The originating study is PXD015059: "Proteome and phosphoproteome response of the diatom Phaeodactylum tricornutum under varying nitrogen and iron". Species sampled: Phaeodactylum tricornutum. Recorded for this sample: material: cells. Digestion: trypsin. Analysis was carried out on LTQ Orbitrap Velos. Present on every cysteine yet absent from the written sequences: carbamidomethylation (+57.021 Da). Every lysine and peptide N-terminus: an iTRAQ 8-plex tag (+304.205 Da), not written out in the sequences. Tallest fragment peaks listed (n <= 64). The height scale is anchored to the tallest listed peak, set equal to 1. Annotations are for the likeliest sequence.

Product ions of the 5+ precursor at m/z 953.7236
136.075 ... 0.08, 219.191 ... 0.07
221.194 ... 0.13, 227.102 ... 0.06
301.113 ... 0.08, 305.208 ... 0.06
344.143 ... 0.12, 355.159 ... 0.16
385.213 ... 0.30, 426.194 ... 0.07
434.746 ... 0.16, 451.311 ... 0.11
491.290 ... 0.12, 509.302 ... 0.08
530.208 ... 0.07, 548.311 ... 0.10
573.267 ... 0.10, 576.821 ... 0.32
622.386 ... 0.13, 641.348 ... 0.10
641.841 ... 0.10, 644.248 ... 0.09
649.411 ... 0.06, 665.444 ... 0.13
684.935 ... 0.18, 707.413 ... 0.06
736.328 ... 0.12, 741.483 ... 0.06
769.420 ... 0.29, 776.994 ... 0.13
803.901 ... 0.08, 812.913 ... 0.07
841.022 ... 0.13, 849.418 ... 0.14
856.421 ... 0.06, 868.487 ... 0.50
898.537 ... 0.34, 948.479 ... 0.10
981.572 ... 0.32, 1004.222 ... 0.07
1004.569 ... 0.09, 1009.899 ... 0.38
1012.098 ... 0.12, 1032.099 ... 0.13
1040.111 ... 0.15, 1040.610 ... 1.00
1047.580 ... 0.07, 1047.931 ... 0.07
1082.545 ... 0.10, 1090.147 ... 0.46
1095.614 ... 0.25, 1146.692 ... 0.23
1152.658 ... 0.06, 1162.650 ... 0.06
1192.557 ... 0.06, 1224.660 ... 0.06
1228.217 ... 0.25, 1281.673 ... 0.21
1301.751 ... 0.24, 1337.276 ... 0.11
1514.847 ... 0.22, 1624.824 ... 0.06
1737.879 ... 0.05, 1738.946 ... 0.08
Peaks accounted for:
- 451.311: y1 +K
- 665.444: y3 +TL
- 649.411: y6 2+ +KAE
- 684.935: y7 2+ +A
- 741.483: y8 2+ +I
- 776.994: y9 2+ +A
- 841.022: y10 2+ +Q
- 898.537: y11 2+ +D
- 1012.098: y13 2+ +NI
- 1040.610: y14 2+ +G
- 1090.147: y15 2+ +V
- 1146.692: y16 2+ +L
- 1228.217: y17 2+ +Y
- 1301.751: y18 2+ +F
- 1337.276: y19 2+ +A
- 1009.899: y22 3+ +PEQ
- 1047.580: y23 3+ +L
- 509.302: b2 +GF
- 622.386: b3 +L
- 769.420: b4 +M[Oxidation]
- 868.487: b5 +V
- 981.572: b6 +L
- 1095.614: b7 +N
- 1281.673: b9 +GE
- 1624.824: b12 +LDD
- 1737.879: b13 +L
- 1032.099: y14-NH3 2+
- 491.290: b2-H2O
- 227.102: internal-PE
- 301.113: internal-NGE
- 344.143: internal-LDD
- 355.159: internal-PEQ
- 426.194: internal-PEQA
- 573.267: internal-PEQAF
- 736.328: internal-PEQAFY
- 136.075: immonium Y
Candidates, best first: {"GFLM[Oxidation]VLNGELDDLPEQAFYLVGNIDQAIAKAETLK": "confident"}
Molecular formula: C195[13C]21H347N50[15N]3O64S | Precursor mass error: -1.0 ppm | Share of listed intensity explained: 70% | Bonds covered: 24 of 34 | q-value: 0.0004 | Source protein: ATP synthase subunit beta, chloroplastic (atpB, A0T0D2) | Position in protein: 441-475 | Precursor neutral mass: 4763.582 Da